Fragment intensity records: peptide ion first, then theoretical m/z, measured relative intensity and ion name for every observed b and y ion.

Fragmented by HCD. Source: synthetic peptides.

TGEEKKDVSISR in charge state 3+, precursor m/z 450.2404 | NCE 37
159.076	0.360 [b(2)]
175.119	0.220 [y(1)]
262.151	0.290 [y(2)]
288.119	0.060 [b(3)]
375.235	0.270 [y(3)]
394.693	0.030 [b(7)²⁺]
402.732	0.070 [y(7)²⁺]
417.162	0.030 [b(4)]
462.267	1.000 [y(4)]
466.780	0.190 [y(8)²⁺]
531.301	0.060 [y(9)²⁺]
561.336	0.580 [y(5)]
595.822	0.030 [y(10)²⁺]
624.333	0.240 [y(11)²⁺]
676.362	0.710 [y(6)]
788.378	0.030 [b(7)]
804.457	0.470 [y(7)]
932.552	0.070 [y(8)]
1061.595	0.020 [y(9)]

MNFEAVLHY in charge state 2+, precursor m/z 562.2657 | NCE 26
182.081	0.040 [y(1)]
246.091	0.880 [b(2)]
319.140	0.320 [y(2)]
393.159	0.190 [b(3)]
432.224	0.230 [y(3)]
439.724	0.120 [y(7)²⁺]
471.729	0.060 [b(8)²⁺]
496.745	0.060 [y(8)²⁺]
522.202	0.070 [b(4)]
531.293	0.230 [y(4)]
593.239	0.030 [b(5)]
602.330	0.700 [y(5)]
692.307	0.020 [b(6)]
731.372	0.520 [y(6)]
805.391	0.010 [b(7)]
878.441	1.000 [y(7)]
942.450	0.020 [b(8)]
992.484	0.380 [y(8)]

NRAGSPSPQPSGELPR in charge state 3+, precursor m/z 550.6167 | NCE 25
272.172	0.010 [y(2)]
292.151	0.020 [b(6)²⁺]
335.667	0.040 [b(7)²⁺]
378.206	0.440 [y(7)²⁺]
384.193	0.060 [b(8)²⁺]
385.256	0.010 [y(3)]
448.223	0.180 [b(9)²⁺]
486.242	0.070 [b(5)]
490.762	0.410 [y(9)²⁺]
496.749	0.010 [b(10)²⁺]
571.320	0.050 [y(5)]
582.804	0.020 [y(11)²⁺]
583.295	0.010 [b(6)]
658.352	0.060 [y(6)]
670.327	0.840 [b(7)]
755.405	1.000 [y(7)]
883.463	0.030 [y(8)]
895.438	0.240 [b(9)]
980.516	0.030 [y(9)]

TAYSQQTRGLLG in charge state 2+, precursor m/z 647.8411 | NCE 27
173.092	0.480 [b(2)]
189.123	0.470 [y(2)]
302.207	0.010 [y(3)]
336.155	0.280 [b(3)]
359.229	0.020 [y(4)]
423.187	0.110 [b(4)]
436.751	0.060 [y(8)²⁺]
468.730	0.030 [b(8)²⁺]
480.267	0.040 [y(9)²⁺]
497.241	0.440 [b(9)²⁺]
515.330	0.140 [y(5)]
551.246	0.050 [b(5)]
553.783	0.330 [b(10)²⁺]
561.799	0.360 [y(10)²⁺]
597.317	0.010 [y(11)²⁺]
610.325	0.140 [b(11)²⁺]
616.378	0.350 [y(6)]
679.305	0.050 [b(6)]
744.436	0.470 [y(7)]
872.495	0.400 [y(8)]
936.453	0.120 [b(8)]
959.527	1.000 [y(9)]
993.475	0.250 [b(9)]
1106.559	0.590 [b(10)]
1122.590	0.520 [y(10)]
1193.627	0.020 [y(11)]

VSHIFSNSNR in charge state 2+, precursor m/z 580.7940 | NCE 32
175.119	0.050 [y(1)]
187.108	0.020 [b(2)]
324.167	0.490 [b(3)]
376.194	0.020 [y(3)]
437.251	0.100 [b(4)]
487.744	0.450 [y(8)²⁺]
490.237	0.050 [y(4)]
531.260	0.200 [y(9)²⁺]
577.269	0.230 [y(5)]
584.319	0.020 [b(5)]
724.337	1.000 [y(6)]
837.421	0.560 [y(7)]
974.480	0.050 [y(8)]
1061.512	0.020 [y(9)]

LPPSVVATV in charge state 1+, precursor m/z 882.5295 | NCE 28
211.144	0.370 [b(2)]
219.134	0.020 [y(2)]
308.197	0.060 [b(3)]
389.239	0.010 [y(4)]
395.229	0.130 [b(4)]
488.308	0.010 [y(5)]
494.297	0.600 [b(5)]
593.366	1.000 [b(6)]
664.403	0.790 [b(7)]
672.393	0.170 [y(7)]
765.451	0.300 [b(8)]
769.445	0.930 [y(8)]

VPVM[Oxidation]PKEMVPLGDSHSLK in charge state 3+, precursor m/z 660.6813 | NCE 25
147.113	0.030 [y(1)]
197.128	0.050 [b(2)]
260.197	0.020 [y(2)]
296.197	0.020 [b(3)]
443.232	0.070 [b(4)]
464.735	0.090 [b(8)²⁺]
477.256	1.000 [y(9)²⁺]
514.269	0.290 [b(9)²⁺]
526.790	0.030 [y(10)²⁺]
562.796	0.080 [b(10)²⁺]
571.320	0.050 [y(5)]
619.338	0.060 [b(11)²⁺]
647.849	0.020 [b(12)²⁺]
668.380	0.010 [b(6)]
686.347	0.030 [y(6)]
743.368	0.190 [y(7)]
769.406	0.060 [y(14)²⁺]
797.423	0.040 [b(7)]
817.407	0.010 [b(15)²⁺]
842.923	0.030 [y(15)²⁺]
856.452	0.070 [y(8)]
892.458	0.070 [y(16)²⁺]
917.466	0.020 [b(17)²⁺]
928.463	0.080 [b(8)]
940.984	0.050 [y(17)²⁺]
953.505	0.570 [y(9)]
1027.531	0.340 [b(9)]

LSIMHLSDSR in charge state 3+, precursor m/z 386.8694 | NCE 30
175.119	0.100 [y(1)]
201.123	0.250 [b(2)]
262.151	1.000 [y(2)]
357.680	0.580 [y(6)²⁺]
377.178	0.040 [y(3)]
423.200	0.300 [y(7)²⁺]
464.210	0.330 [y(4)]
479.742	0.070 [y(8)²⁺]
523.258	0.220 [y(9)²⁺]
577.294	0.540 [y(5)]
582.307	0.050 [b(5)]
714.353	0.370 [y(6)]
845.393	0.220 [y(7)]

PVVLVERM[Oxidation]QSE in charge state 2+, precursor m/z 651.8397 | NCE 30
148.060	0.030 [y(1)]
197.128	1.000 [b(2)]
235.092	0.070 [y(2)]
296.197	0.750 [b(3)]
409.281	0.340 [b(4)]
470.768	0.020 [b(8)²⁺]
508.349	0.080 [b(5)]
510.186	0.020 [y(4)]
534.797	0.070 [b(9)²⁺]
578.313	0.070 [b(10)²⁺]
666.288	0.120 [y(5)]
793.493	0.030 [b(7)]
795.330	0.340 [y(6)]
894.399	0.460 [y(7)]
940.528	0.030 [b(8)]
1007.483	0.520 [y(8)]
1068.587	0.040 [b(9)]
1106.551	0.650 [y(9)]
1205.620	0.090 [y(10)]

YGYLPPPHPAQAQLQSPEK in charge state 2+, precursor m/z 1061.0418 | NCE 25
373.208	0.050 [y(3)]
384.155	0.080 [b(3)]
460.240	0.020 [y(4)]
497.239	0.010 [b(4)]
594.292	0.010 [b(5)]
715.873	0.020 [y(13)²⁺]
764.399	0.020 [y(14)²⁺]
812.926	1.000 [y(15)²⁺]
869.468	0.070 [y(16)²⁺]
925.457	0.050 [b(8)]
950.999	0.010 [y(17)²⁺]
1196.627	0.070 [y(11)]
1527.791	0.090 [y(14)]
1624.844	0.120 [y(15)]
1661.844	0.010 [b(15)]
1748.875	0.010 [b(16)]

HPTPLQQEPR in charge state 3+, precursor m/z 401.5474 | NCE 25
175.119	0.070 [y(1)]
217.113	0.240 [b(4)²⁺]
235.119	0.260 [b(2)]
265.140	0.030 [y(4)²⁺]
272.172	0.670 [y(2)]
273.655	0.080 [b(5)²⁺]
329.169	0.030 [y(5)²⁺]
336.167	0.360 [b(3)]
337.685	0.070 [b(6)²⁺]
401.214	0.330 [y(3)]
401.714	0.020 [b(7)²⁺]
433.219	0.310 [b(4)]
529.273	1.000 [y(4)]
546.303	0.610 [b(5)]
657.331	0.310 [y(5)]
674.362	0.110 [b(6)]
802.421	0.020 [b(7)]

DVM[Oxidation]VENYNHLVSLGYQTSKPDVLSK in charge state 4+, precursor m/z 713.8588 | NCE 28
147.113	0.339 [y(1)]
215.103	0.447 [b(2)]
234.145	0.322 [y(2)]
347.229	0.107 [y(3)]
362.138	0.804 [b(3)]
446.297	0.161 [y(4)]
461.206	0.071 [b(4)]
487.779	0.071 [y(9)²⁺]
551.809	0.107 [y(10)²⁺]
624.679	0.125 [y(17)³⁺]
633.340	0.125 [y(11)²⁺]
658.377	0.322 [y(6)]
661.851	0.161 [y(12)²⁺]
717.048	0.089 [y(19)³⁺]
718.393	0.143 [y(13)²⁺]
755.062	0.196 [y(20)³⁺]
761.909	0.357 [y(14)²⁺]
798.076	1.000 [y(21)³⁺]
811.443	0.303 [y(15)²⁺]
831.099	0.893 [y(22)³⁺]
867.985	0.161 [y(16)²⁺]
873.504	0.161 [y(8)]
880.111	0.768 [y(23)³⁺]
936.515	0.107 [y(17)²⁺]
974.552	0.232 [y(9)]
993.536	0.089 [y(18)²⁺]
1132.089	0.054 [y(20)²⁺]